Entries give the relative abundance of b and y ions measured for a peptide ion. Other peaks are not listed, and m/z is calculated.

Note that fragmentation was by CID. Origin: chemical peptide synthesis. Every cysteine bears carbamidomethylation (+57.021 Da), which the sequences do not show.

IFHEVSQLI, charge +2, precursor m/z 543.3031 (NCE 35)
[245.1860, 11] (y(2))
[313.6685, 2] (b(5)++)
[373.2445, 2] (y(3))
[398.2187, 4] (b(3))
[413.2269, 1] (y(7)++)
[421.2138, 11] (b(7)++)
[460.2766, 20] (y(4))
[477.7558, 100] (b(8)++)
[486.7611, 2] (y(8)++)
[527.2612, 2] (b(4))
[626.3297, 14] (b(5))
[713.3617, 4] (b(6))
[825.4465, 1] (y(7))
[841.4203, 34] (b(7))
[954.5043, 25] (b(8))

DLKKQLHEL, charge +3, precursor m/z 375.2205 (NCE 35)
[132.1019, 19] (y(1))
[229.1183, 7] (b(2))
[243.1577, 24] (b(4)++)
[261.1445, 2] (y(2))
[357.2133, 7] (b(3))
[363.7291, 24] (b(6)++)
[384.2242, 5] (y(6)++)
[432.2585, 38] (b(7)++)
[448.2716, 100] (y(7)++)
[485.3082, 5] (b(4))
[496.7798, 60] (b(8)++)
[504.8137, 12] (y(8)++)
[511.2875, 5] (y(4))

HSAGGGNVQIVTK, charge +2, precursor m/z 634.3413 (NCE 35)
[225.0982, 36] (b(2))
[248.1605, 25] (y(2))
[296.1353, 6] (b(3))
[340.6592, 6] (b(8)++)
[347.2289, 19] (y(3))
[353.1568, 3] (b(4))
[460.3130, 11] (y(4))
[461.2305, 11] (b(10)++)
[486.7773, 3] (y(10)++)
[510.7647, 8] (b(11)++)
[522.2958, 6] (y(11)++)
[561.2885, 11] (b(12)++)
[565.8118, 8] (y(12)++)
[581.2427, 11] (b(7))
[588.3715, 14] (y(5))
[680.3110, 19] (b(8))
[687.4399, 8] (y(6))
[801.4828, 3] (y(7))
[808.3696, 25] (b(9))
[858.5043, 8] (y(8))
[915.5258, 11] (y(9))
[921.4537, 28] (b(10))
[972.5472, 53] (y(10))
[1020.5221, 31] (b(11))
[1043.5844, 100] (y(11))
[1121.5698, 11] (b(12))
[1130.6165, 44] (y(12))

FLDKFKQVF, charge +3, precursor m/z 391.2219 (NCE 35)
[166.0863, 45] (y(1))
[252.6445, 2] (b(4)++)
[261.1598, 24] (b(2))
[265.1547, 2] (y(2))
[326.1787, 2] (b(5)++)
[334.6920, 4] (y(5)++)
[376.1867, 81] (b(3))
[398.7394, 2] (y(6)++)
[454.2554, 4] (b(7)++)
[456.2529, 100] (y(7)++)
[503.7896, 55] (b(8)++)
[504.2816, 35] (b(4))
[512.7949, 35] (y(8)++)
[521.3082, 2] (y(4))
[651.3501, 2] (b(5))
[668.3766, 4] (y(5))

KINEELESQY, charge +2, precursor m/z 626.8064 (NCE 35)
[182.0812, 5] (y(1))
[242.1863, 2] (b(2))
[310.1397, 8] (y(2))
[356.2292, 3] (b(3))
[397.1718, 26] (y(3))
[428.7242, 9] (b(7)++)
[472.2402, 14] (b(8)++)
[485.2718, 12] (b(4))
[526.2144, 17] (y(4))
[536.2695, 37] (b(9)++)
[614.3144, 16] (b(5))
[639.2985, 8] (y(5))
[727.3985, 48] (b(6))
[768.3410, 7] (y(6))
[856.4411, 100] (b(7))
[897.3836, 3] (y(7))
[943.4731, 20] (b(8))
[1011.4266, 3] (y(8))
[1071.5317, 46] (b(9))